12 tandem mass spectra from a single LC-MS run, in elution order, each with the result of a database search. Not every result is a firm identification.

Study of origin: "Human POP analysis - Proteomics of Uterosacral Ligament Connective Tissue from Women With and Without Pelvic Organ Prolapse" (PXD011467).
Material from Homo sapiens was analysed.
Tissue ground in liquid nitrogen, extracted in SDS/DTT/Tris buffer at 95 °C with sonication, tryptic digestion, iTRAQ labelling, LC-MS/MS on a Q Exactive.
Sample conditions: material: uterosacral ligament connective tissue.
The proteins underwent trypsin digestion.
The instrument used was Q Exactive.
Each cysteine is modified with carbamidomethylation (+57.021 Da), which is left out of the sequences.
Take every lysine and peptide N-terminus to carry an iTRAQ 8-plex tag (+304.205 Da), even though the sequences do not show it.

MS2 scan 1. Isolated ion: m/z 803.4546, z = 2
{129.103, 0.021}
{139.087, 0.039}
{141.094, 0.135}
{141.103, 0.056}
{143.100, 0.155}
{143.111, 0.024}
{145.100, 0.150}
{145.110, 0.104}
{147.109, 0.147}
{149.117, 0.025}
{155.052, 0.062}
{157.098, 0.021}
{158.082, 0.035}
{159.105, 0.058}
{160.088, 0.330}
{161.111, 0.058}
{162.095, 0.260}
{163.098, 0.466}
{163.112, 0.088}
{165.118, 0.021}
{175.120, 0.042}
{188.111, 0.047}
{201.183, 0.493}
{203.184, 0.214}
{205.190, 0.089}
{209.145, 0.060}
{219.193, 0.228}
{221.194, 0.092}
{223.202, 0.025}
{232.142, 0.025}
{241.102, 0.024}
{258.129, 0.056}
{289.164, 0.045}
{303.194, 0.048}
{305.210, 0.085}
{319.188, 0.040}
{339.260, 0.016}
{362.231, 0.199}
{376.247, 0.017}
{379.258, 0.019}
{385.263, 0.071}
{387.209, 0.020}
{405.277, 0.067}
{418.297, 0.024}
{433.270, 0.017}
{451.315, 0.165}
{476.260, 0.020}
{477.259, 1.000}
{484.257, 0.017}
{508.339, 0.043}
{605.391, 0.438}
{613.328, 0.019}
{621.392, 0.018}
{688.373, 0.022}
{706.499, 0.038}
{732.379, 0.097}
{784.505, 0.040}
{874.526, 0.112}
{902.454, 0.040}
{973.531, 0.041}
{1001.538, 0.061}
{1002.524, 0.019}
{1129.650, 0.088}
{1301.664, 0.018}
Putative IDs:
  GDPGTP(ox)GVPGK (75%)
Matched peaks: 451.315 [y1], 508.339 [y2], 605.391 [y3], 874.526 [y6], 1129.650 [y9], 362.231 [b1], 477.259 [b2], 732.379 [b5], 902.454 [b7], 613.328 [b4-H2O], 305.210 [cleaved tag]

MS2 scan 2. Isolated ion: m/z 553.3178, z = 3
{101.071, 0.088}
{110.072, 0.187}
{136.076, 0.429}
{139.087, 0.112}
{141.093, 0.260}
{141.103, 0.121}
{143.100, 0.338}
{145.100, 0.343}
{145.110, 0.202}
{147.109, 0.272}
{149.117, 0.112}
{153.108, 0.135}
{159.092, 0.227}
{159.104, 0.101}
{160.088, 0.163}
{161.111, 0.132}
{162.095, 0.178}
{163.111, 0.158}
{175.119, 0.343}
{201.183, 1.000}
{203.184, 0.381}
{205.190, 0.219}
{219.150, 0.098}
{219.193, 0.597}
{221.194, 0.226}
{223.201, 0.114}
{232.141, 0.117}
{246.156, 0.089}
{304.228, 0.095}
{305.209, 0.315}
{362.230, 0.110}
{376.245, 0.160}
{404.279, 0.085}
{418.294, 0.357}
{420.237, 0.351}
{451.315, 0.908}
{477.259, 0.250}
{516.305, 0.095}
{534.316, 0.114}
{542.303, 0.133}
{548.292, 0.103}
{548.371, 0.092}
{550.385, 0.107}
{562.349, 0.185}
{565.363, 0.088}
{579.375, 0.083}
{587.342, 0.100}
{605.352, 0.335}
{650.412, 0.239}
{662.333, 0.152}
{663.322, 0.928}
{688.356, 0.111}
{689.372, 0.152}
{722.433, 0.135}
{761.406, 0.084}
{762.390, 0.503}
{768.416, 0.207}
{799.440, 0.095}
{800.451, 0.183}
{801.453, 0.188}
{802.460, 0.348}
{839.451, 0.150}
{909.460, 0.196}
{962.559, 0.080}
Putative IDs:
  DQN(deam)VFVAQK (95%)
Calculated mass: 1656.9296 Da
Precursor error: +1.2 ppm
Intensity explained: 27%
Backbone bonds with an ion: 8 of 8
Order not shown by the fragments: none
Matched peaks: 451.315 [y1], 579.375 [y2], 650.412 [y3], 420.237 [b1], 548.292 [b2], 663.322 [b3], 762.390 [b4], 909.460 [b5], 562.349 [y2-NH3], 101.071 [Imm-Q], 305.209 [cleaved tag]

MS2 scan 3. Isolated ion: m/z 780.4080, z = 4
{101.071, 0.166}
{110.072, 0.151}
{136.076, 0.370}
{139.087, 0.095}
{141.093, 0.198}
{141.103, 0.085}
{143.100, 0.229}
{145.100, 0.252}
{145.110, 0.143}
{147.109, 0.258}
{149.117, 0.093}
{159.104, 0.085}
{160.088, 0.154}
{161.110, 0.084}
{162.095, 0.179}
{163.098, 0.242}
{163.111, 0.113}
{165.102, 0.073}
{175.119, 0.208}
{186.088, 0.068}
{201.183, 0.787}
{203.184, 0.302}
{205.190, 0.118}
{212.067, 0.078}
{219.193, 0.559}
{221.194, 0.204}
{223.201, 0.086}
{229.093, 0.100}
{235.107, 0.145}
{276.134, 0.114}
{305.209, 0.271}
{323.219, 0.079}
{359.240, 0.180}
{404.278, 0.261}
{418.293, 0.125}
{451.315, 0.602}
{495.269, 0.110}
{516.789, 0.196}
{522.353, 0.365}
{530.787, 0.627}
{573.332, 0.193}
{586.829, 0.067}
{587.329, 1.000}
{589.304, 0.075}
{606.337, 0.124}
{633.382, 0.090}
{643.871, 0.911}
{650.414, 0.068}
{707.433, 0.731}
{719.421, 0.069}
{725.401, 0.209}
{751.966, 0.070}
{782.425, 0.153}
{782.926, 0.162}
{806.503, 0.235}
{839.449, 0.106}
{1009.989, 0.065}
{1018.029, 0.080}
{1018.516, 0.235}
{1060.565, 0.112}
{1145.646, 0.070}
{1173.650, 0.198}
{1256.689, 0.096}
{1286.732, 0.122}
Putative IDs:
  TSRPENAIIYNNNEDFQVGQAK picked at isotope +2 (80%)
  TSRPENAIIYNNN(deam)EDFQVGQAK picked at isotope +1 (10%)
  TSRPENAIIYNNNEDFQ(deam)VGQAK picked at isotope +1 (10%)
Deamidation and a 13C precursor both add about 1 Da.
Matched peaks (best match): 451.315 [y1], 522.353 [y2], 650.414 [y3], 707.433 [y4], 806.503 [y5], 495.269 [b6++], 1060.565 [b7], 530.787 [b7++], 1173.650 [b8], 587.329 [b8++], 1286.732 [b9], 643.871 [b9++], 725.401 [b10++], 782.425 [b11++], 839.449 [b12++], 633.382 [y3-NH3], 1009.989 [b15-NH3++], 186.088 [int(NA)], 229.093 [int(NN)], 276.134 [int(FQ)], 101.071 [Imm-Q], 136.076 [Imm-Y], 305.209 [cleaved tag], 782.926 [b11++ 13C]

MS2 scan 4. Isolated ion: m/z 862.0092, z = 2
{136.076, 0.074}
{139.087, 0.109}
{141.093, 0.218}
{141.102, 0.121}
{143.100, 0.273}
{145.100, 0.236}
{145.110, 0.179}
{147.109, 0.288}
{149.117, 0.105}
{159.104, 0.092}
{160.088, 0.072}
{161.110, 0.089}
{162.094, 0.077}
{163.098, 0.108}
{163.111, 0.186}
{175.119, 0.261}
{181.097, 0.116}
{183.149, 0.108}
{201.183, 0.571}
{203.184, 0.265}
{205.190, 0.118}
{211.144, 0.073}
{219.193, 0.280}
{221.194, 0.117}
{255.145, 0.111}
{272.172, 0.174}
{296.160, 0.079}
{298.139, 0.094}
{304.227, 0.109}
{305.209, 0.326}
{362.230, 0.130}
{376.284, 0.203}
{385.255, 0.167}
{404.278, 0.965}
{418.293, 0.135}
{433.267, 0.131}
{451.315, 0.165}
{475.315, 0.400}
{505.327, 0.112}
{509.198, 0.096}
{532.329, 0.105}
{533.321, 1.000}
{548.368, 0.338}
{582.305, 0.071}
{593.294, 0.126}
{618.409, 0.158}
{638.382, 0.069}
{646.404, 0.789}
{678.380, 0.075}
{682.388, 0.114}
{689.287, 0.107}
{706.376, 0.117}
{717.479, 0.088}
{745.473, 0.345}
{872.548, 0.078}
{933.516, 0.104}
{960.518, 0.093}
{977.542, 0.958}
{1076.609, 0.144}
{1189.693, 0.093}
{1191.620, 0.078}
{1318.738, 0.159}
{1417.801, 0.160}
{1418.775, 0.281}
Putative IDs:
  VELVPPTPAEIPR picked at isotope +1 (99%)
Calculated mass: 1721.0030 Da
Intensity explained: 49%
Backbone bonds with an ion: 8 of 12
Order not shown by the fragments: P5-T7, P8-E10
Matched peaks: 175.119 [y1], 272.172 [y2], 385.255 [y3], 682.388 [y6], 977.542 [y9], 1076.609 [y10], 1189.693 [y11], 1318.738 [y12], 404.278 [b1], 533.321 [b2], 646.404 [b3], 745.473 [b4], 255.145 [y2-NH3], 960.518 [y9-NH3], 376.284 [a1], 505.327 [a2], 618.409 [a3], 717.479 [a4], 183.149 [int(IP-CO)], 211.144 [int(IP)], 296.160 [int(PPT)], 298.139 [int(PAE)], 593.294 [int(PPTPAE)]

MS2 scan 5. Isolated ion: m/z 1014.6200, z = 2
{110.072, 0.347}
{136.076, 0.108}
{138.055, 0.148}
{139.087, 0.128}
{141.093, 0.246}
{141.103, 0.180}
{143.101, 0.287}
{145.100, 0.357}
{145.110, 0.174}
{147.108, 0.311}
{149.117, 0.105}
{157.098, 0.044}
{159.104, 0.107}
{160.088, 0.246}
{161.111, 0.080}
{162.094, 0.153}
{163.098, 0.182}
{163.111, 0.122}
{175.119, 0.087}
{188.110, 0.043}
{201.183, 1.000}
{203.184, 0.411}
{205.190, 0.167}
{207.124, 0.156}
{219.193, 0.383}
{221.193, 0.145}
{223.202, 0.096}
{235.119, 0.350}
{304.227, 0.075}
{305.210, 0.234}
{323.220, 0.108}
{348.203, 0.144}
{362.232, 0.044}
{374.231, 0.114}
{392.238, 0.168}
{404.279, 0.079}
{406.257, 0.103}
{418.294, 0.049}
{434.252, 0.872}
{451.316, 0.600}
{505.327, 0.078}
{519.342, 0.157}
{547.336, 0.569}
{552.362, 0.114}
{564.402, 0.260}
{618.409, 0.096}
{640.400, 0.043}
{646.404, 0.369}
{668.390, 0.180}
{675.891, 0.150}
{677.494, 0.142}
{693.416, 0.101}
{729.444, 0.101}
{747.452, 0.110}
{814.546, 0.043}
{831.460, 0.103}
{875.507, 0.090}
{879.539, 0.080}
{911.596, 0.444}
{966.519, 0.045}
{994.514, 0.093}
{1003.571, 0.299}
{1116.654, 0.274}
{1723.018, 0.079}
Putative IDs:
  ELVTQQLPHLLK picked at isotope +1 (99%)
Calculated mass: 2026.2400 Da
Intensity explained: 42%
Backbone bonds with an ion: 11 of 11
Order not shown by the fragments: none
Matched peaks: 451.316 [y1], 564.402 [y2], 677.494 [y3], 814.546 [y4], 911.596 [y5], 434.252 [b1], 547.336 [b2], 646.404 [b3], 747.452 [b4], 875.507 [b5], 1003.571 [b6], 1116.654 [b7], 675.891 [b9++], 729.444 [b4-H2O], 406.257 [a1], 519.342 [a2], 618.409 [a3], 348.203 [int(LPH)], 110.072 [Imm-H], 305.210 [cleaved tag]

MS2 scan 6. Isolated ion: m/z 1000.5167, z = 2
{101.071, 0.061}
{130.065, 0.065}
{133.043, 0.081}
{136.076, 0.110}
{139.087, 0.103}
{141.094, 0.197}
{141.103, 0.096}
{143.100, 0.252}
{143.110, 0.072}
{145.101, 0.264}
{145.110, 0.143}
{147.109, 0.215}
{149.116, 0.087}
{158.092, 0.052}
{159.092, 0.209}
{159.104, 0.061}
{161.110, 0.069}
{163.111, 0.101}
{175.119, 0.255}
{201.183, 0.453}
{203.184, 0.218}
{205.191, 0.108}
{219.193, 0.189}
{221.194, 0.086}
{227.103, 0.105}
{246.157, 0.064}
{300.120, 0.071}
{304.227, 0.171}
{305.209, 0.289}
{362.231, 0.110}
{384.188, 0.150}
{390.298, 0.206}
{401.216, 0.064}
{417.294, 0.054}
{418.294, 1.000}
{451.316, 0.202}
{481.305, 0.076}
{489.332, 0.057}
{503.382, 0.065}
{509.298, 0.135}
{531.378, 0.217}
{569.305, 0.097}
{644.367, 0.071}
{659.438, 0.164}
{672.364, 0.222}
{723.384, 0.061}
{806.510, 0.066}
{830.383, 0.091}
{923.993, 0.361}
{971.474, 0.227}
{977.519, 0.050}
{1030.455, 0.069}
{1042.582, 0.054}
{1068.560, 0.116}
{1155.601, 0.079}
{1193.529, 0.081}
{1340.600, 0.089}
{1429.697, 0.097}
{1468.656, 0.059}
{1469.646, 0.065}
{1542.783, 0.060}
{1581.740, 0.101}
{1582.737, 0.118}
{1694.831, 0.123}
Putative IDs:
  LLQFYAETCPAPER picked at isotope +1 (99%)
Calculated mass: 1998.0188 Da
Intensity explained: 35%
Backbone bonds with an ion: 9 of 13
Order not shown by the fragments: A6-E7, T8-C9, P10-A11, P12-E13
Matched peaks: 175.119 [y1], 401.216 [y3], 569.305 [y5], 830.383 [y7], 1030.455 [y9], 1193.529 [y10], 1340.600 [y11], 1468.656 [y12], 1581.740 [y13], 418.294 [b1], 531.378 [b2], 659.438 [b3], 806.510 [b4], 158.092 [y1-NH3], 384.188 [y3-NH3], 390.298 [a1], 503.382 [a2], 101.071 [Imm-Q], 133.043 [Imm-C(cam)], 136.076 [Imm-Y], 1582.737 [y13 13C]

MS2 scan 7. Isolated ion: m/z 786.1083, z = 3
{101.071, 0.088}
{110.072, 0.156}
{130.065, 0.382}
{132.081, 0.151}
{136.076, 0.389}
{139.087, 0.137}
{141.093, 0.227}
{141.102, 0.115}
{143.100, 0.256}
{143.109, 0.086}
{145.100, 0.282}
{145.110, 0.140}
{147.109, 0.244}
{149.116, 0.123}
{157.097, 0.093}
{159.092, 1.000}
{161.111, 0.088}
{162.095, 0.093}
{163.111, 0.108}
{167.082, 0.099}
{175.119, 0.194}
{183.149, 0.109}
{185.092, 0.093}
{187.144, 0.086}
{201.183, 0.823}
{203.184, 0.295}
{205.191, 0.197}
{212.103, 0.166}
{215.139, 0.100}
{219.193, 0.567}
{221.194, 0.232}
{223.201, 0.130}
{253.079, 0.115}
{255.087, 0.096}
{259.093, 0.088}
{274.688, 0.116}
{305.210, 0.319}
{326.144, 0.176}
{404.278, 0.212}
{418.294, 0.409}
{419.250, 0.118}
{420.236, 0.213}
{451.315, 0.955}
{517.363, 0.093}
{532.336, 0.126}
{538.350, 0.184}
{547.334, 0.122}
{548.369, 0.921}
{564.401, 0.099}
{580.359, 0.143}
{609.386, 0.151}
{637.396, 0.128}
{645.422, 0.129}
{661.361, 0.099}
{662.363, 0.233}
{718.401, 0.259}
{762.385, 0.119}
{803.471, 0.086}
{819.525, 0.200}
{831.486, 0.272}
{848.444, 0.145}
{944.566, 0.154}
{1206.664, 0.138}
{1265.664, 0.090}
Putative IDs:
  IEGNLIFDPNNYLPK picked at isotope +1 (60%)
  IEGNLIFDPNN(deam)YLPK (20%)
  IEGNLIFDPN(deam)NYLPK (15%)
Deamidation and a 13C precursor both add about 1 Da.
Matched peaks (best match): 451.315 [y1], 548.369 [y2], 274.688 [y2++], 418.294 [b1], 547.334 [b2], 718.401 [b4], 831.486 [b5], 944.566 [b6], 1206.664 [b8], 326.144 [int(PNN)], 136.076 [Imm-Y], 305.210 [cleaved tag]

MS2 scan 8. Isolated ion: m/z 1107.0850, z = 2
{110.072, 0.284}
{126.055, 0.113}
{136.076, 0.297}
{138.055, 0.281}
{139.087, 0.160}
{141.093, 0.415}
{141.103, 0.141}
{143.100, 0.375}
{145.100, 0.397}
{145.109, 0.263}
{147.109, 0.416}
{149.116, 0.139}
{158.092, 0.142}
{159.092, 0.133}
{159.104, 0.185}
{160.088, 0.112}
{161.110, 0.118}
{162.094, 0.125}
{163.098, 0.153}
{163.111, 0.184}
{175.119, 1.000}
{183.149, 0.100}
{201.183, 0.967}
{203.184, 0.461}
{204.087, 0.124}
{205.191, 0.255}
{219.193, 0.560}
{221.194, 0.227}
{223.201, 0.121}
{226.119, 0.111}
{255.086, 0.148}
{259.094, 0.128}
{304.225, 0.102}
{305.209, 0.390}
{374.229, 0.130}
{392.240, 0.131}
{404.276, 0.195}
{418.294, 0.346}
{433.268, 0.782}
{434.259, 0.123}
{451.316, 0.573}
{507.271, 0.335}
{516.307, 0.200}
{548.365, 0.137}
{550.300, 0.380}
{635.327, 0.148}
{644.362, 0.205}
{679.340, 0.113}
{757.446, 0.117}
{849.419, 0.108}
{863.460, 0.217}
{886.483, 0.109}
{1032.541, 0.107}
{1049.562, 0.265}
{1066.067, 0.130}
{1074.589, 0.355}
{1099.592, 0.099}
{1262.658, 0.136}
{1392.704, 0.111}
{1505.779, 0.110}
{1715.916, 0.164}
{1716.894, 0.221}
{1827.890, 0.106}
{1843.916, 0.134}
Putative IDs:
  QM(ox)QLENVSVALEFLDR picked at isotope +1 (80%)
Matched peaks: 175.119 [y1], 550.300 [y4], 679.340 [y5], 863.460 [y7], 1049.562 [y9], 1262.658 [y11], 433.268 [b1], 158.092 [y1-NH3], 1032.541 [y9-NH3], 516.307 [b2-CH4SO], 644.362 [b3-CH4SO], 757.446 [b4-CH4SO], 1074.589 [precursor-CH4SO++]

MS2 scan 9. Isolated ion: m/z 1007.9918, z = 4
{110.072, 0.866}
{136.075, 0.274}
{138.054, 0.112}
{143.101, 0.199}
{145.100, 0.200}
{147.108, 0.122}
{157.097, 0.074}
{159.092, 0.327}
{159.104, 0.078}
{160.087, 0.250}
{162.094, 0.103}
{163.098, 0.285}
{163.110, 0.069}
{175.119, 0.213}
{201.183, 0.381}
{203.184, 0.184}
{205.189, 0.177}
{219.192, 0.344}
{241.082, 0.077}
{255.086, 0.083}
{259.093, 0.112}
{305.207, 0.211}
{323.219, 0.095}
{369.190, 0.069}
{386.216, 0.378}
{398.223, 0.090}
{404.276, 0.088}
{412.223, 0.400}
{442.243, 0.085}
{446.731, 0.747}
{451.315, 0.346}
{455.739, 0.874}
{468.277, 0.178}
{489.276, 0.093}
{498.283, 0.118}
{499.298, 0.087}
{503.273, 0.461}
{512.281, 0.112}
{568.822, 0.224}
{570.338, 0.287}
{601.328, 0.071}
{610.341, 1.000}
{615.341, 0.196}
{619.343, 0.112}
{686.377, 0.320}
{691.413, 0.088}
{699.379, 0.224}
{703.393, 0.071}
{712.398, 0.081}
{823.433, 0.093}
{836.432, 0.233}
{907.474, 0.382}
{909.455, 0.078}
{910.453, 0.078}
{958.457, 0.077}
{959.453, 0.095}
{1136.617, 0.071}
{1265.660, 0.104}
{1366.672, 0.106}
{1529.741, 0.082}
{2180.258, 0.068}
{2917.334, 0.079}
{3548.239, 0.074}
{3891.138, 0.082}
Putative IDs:
  YFAHSILTVSEEEWNTGETYTCVVAHEALPNR picked at isotope +1 (90%)
  YFAHSILTVSEEEWN(deam)TGETYTCVVAHEALPNR (5%)
Deamidation and a 13C precursor both add about 1 Da.
Calculated mass: 4026.9365 Da
Intensity explained: 66%
Backbone bonds with an ion: 20 of 31
Order not shown by the fragments: V9-S10, E11-N15, T16-T19, C22-V24, P30-N31
Matched peaks (best match): 175.119 [y1], 386.216 [y3], 499.298 [y4], 570.338 [y5], 699.379 [y6], 836.432 [y7], 907.474 [y8], 1265.660 [y11], 1366.672 [y12], 1529.741 [y13], 959.453 [y17++], 468.277 [b1], 615.341 [b2], 686.377 [b3], 823.433 [b4], 412.223 [b4++], 455.739 [b5++], 512.281 [b6++], 568.822 [b7++], 619.343 [b8++], 712.398 [b10++], 369.190 [y3-NH3], 446.731 [b5-H2O++], 503.273 [b6-H2O++], 610.341 [b8-H2O++], 703.393 [b10-H2O++], 241.082 [int(EE-H2O)], 259.093 [int(EE)], 110.072 [Imm-H], 136.075 [Imm-Y], 159.092 [Imm-W]

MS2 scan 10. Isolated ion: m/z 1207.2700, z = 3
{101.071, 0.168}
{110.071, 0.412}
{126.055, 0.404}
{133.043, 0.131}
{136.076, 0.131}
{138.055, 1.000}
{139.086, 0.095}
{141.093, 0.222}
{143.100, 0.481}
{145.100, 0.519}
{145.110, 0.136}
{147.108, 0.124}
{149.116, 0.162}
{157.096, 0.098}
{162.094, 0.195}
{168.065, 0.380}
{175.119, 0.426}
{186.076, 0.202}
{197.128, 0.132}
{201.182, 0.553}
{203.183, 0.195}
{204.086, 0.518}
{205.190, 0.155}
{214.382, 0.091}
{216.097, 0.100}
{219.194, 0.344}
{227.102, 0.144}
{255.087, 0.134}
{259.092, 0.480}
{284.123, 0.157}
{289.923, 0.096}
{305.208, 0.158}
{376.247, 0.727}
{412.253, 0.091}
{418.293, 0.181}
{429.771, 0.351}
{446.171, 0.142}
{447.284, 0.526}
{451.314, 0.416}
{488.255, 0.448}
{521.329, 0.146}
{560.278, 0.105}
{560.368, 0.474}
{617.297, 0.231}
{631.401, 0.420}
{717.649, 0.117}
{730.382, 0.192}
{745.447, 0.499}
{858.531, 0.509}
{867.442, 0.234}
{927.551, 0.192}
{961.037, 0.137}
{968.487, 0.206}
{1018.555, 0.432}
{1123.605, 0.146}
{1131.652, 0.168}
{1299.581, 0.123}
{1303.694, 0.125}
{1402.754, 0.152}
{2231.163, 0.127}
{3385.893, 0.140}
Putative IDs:
  AALANLCIGDVITAIDGENTSNMTHLEAQNR picked at isotope +3 (85%)
  AALANLCIGDVITAIDGEN(deam)TSNMTHLEAQNR picked at isotope +2 (10%)
  AALANLCIGDVITAIDGENTSN(deam)MTHLEAQNR picked at isotope +2 (5%)
Deamidation and a 13C precursor both add about 1 Da.
Calculated mass: 3615.7928 Da
Intensity explained: 42%
Backbone bonds with an ion: 16 of 30
Order not shown by the fragments: G9-D10, I12-M23, A28-N30
Matched peaks (best match): 175.119 [y1], 488.255 [y4], 617.297 [y5], 730.382 [y6], 867.442 [y7], 968.487 [y8], 376.247 [b1], 447.284 [b2], 560.368 [b3], 631.401 [b4], 745.447 [b5], 858.531 [b6], 1018.555 [b7], 1131.652 [b8], 1303.694 [b10], 1402.754 [b11], 412.253 [int(LANL)], 446.171 [int(CIGD)], 101.071 [Imm-Q], 110.071 [Imm-H], 133.043 [Imm-C(cam)], 305.208 [cleaved tag]

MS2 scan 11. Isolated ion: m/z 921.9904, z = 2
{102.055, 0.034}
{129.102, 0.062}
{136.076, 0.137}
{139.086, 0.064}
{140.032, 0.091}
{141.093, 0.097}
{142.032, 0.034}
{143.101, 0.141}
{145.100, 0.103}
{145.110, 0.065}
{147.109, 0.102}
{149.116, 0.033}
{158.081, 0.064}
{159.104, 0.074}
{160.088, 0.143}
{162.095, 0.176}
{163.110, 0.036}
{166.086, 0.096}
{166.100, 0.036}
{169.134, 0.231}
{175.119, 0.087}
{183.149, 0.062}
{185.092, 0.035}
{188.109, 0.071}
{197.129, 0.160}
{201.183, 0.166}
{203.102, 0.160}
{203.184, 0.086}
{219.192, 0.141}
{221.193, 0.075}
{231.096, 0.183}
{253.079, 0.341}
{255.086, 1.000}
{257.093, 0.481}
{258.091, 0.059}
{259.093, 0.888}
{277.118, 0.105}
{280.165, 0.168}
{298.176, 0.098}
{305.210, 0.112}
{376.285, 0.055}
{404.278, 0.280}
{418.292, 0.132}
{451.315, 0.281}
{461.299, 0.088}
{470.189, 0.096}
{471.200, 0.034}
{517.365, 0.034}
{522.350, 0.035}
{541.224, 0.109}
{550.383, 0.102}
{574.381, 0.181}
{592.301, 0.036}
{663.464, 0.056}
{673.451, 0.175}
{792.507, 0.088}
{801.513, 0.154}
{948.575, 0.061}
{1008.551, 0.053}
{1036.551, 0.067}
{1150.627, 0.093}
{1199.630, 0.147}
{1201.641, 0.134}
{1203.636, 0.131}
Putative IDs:
  VGLVQFSDTPVTEF (90%)
Calculated mass: 1841.9718 Da
Precursor error: -3.0 ppm
Intensity explained: 16%
Backbone bonds with an ion: 9 of 13
Order not shown by the fragments: S7-D8, P10-E13
Matched peaks: 166.086 [y1], 592.301 [y5], 404.278 [b1], 461.299 [b2], 574.381 [b3], 673.451 [b4], 801.513 [b5], 948.575 [b6], 1150.627 [b8], 277.118 [y2-H2O], 376.285 [a1], 102.055 [Imm-E], 305.210 [cleaved tag]

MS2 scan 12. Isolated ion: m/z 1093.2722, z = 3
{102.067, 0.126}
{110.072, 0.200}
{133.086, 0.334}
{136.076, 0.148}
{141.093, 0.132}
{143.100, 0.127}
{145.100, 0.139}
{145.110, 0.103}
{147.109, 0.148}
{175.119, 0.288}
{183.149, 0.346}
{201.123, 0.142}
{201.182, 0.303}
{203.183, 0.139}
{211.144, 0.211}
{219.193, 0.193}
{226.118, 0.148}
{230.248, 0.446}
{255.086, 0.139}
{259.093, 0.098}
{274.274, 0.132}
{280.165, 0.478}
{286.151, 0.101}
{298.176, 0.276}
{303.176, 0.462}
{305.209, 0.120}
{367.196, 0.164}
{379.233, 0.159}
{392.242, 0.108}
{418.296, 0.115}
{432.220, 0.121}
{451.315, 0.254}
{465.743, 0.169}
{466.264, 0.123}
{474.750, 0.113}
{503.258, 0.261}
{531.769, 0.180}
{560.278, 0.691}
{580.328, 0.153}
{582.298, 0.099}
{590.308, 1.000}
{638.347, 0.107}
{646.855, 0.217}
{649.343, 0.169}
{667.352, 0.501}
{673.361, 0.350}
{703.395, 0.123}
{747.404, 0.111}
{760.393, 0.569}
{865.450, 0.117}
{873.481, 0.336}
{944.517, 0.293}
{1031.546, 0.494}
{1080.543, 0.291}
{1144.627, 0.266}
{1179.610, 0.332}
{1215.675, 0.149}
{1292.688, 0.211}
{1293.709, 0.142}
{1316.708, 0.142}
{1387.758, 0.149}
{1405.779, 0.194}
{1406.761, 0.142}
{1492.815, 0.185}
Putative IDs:
  SSTSPTTNVLLSPLSVATALSALSLGAEQR picked at isotope +2 (99%)
Calculated mass: 3274.7927 Da
Intensity explained: 58%
Backbone bonds with an ion: 23 of 29
Order not shown by the fragments: S2-T3, P5-T6, T7-N8, P13-V16
Matched peaks: 175.119 [y1], 303.176 [y2], 432.220 [y3], 503.258 [y4], 560.278 [y5], 673.361 [y6], 760.393 [y7], 873.481 [y8], 944.517 [y9], 1031.546 [y10], 1144.627 [y11], 1215.675 [y12], 1316.708 [y13], 1387.758 [y14], 392.242 [b1], 580.328 [b3], 667.352 [b4], 865.450 [b6], 1080.543 [b8], 1179.610 [b9], 1292.688 [b10], 1405.779 [b11], 1492.815 [b12], 286.151 [y2-NH3], 649.343 [b4-H2O], 183.149 [int(PL-CO)], 201.123 [int(LS)], 211.144 [int(PL)], 280.165 [int(LSP-H2O)], 298.176 [int(LSP)], 305.209 [cleaved tag]